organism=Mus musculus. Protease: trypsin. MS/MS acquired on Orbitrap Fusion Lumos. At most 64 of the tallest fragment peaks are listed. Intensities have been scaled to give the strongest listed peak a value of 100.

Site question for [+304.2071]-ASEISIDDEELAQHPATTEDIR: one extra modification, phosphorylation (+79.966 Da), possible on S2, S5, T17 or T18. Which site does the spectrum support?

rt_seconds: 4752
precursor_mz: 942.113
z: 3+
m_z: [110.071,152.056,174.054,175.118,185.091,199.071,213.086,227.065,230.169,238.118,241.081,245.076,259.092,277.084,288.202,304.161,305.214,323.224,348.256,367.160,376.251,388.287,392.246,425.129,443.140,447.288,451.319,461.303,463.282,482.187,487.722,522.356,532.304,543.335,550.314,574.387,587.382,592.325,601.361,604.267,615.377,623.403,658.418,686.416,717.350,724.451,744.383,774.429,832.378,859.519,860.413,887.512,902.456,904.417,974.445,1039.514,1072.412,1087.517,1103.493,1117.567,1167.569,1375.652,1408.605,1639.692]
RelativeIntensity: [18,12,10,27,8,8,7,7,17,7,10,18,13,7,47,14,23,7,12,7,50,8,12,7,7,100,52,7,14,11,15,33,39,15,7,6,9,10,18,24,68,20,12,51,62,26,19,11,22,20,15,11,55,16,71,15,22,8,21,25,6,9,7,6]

The ion evidence from b2+ at 463.282 and b3+ at 592.325 matches a modified S5 and not a modification on S2. The assignment to S5 agrees with y8+ at 902.456, y9+ at 1039.514 and y10+ at 1167.569, while the assignment to T17 does not. For y8+ at 902.456, y9+ at 1039.514 and y10+ at 1167.569, S5 gives a match and placement on T18 gives none. Modification site S5, peptide [+304.2071]-ASEIS[+79.9663]IDDEELAQHPATTEDIR.

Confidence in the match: 99%
Peaks accounted for:
* 110.07 = imm(H)
* 175.12 = y1+
* 288.20 = y2+
* 305.21 = cleaved tag
* 348.26 = a1+
* 376.25 = b1+
* 463.28 = b2+
* 592.33 = b3+
* 774.43 = b5-H3PO4+
* 887.51 = b6-H3PO4+
* 902.46 = y8+
* 1039.51 = y9+
* 1117.57 = b8-H3PO4+
* 1167.57 = y10+
* 1375.65 = b10-H3PO4+